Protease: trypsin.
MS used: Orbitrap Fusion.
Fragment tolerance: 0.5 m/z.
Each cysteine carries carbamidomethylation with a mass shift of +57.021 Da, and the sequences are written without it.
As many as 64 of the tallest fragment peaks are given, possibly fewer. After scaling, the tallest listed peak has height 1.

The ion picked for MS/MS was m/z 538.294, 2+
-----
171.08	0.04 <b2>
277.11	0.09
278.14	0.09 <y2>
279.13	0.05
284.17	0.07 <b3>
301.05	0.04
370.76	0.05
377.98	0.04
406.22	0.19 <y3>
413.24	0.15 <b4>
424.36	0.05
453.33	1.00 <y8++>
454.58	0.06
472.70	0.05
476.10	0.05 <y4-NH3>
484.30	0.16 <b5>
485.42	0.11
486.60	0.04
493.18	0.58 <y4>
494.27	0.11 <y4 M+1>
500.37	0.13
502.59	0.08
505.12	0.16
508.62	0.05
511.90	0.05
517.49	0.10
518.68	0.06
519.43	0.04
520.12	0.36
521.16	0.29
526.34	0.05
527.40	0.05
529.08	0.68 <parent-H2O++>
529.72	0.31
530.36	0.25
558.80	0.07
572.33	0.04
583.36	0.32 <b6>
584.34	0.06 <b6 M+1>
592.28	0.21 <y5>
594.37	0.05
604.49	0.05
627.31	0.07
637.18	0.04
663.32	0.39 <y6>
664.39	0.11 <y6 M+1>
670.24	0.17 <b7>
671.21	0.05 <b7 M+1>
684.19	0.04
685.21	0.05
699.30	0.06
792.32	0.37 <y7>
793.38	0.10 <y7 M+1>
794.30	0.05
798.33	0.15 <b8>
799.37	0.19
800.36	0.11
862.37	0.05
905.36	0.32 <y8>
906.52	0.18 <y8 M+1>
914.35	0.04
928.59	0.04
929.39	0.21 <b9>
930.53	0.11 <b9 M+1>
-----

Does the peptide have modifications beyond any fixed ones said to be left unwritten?
No modification to report.

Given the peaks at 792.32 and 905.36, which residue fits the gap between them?
The observed gap, 113.04, agrees with the residue mass of leucine or isoleucine (L/I), 113.08.

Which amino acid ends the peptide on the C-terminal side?
K = lysine.

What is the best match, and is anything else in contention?
  AVIEAVSQMK (99%)